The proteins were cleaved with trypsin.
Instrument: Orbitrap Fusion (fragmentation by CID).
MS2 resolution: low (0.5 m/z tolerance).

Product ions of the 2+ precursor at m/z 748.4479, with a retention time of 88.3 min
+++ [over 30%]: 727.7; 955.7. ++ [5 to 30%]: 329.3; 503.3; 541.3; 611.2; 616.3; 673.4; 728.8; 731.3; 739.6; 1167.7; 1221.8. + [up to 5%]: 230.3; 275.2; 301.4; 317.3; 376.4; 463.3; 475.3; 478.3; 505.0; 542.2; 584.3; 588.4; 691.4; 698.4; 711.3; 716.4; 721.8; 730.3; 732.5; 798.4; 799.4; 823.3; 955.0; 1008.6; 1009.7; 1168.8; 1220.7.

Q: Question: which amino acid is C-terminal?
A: K, that is, lysine.

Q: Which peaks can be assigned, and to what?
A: a1 at 301.4 | b1 at 329.3 | y1 at 376.4 | y2 at 463.3 | y7^2 at 478.3 | b3 at 541.3 | b3 M+1 at 542.2 | y4 at 673.4 | p-H2O^2 at 739.6 | y7 at 955.7 | y9 at 1167.7 | y9 M+1 at 1168.8

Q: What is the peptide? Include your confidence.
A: (tmt)-VPDPNAPLSK(tmt) - 95%

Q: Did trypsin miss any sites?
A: No.

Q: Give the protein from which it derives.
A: Single-stranded TG1-3 DNA-binding protein (PAPYR_3937, A0ABQ8UKZ5), residues 155 to 164.